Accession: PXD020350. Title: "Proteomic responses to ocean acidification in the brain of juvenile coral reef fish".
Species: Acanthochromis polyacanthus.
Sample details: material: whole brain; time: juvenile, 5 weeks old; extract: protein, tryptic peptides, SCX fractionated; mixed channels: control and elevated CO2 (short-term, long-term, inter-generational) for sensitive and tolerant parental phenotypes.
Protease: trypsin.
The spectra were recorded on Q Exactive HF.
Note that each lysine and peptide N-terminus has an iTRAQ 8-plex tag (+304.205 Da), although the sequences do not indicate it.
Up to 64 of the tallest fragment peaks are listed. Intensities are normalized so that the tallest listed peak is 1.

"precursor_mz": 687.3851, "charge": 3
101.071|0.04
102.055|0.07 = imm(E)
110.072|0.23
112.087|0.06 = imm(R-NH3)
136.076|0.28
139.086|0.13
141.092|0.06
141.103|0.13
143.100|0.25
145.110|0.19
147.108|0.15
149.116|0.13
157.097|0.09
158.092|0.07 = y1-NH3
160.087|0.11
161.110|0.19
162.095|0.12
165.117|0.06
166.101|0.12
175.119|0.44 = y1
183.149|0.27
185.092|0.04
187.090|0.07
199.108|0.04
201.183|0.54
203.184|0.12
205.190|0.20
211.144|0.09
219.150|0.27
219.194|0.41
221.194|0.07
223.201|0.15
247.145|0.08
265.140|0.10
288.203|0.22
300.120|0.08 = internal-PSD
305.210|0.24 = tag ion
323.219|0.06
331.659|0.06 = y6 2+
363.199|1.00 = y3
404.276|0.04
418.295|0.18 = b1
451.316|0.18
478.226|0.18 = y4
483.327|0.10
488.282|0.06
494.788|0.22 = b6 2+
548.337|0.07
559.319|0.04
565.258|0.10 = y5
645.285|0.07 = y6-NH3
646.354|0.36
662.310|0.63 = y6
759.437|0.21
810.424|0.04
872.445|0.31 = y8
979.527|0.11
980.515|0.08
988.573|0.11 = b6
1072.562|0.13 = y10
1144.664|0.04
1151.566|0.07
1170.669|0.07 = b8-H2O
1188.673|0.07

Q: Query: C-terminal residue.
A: That is arginine (R).

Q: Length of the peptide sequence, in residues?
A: Length: 16 residues.

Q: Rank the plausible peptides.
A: IGRIEDVTPIPSDSTR [90%]

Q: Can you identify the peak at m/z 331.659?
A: m/z 331.659 is assigned as y6 2+, that is, the last 6 residues (PSDSTR), charge 2+.

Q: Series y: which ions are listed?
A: y1, y3, y4, y5, y6, y8 and y10.

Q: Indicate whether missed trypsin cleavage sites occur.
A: Cleavage did not occur after R3; the total is 1.

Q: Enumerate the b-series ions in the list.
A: b1 and b6.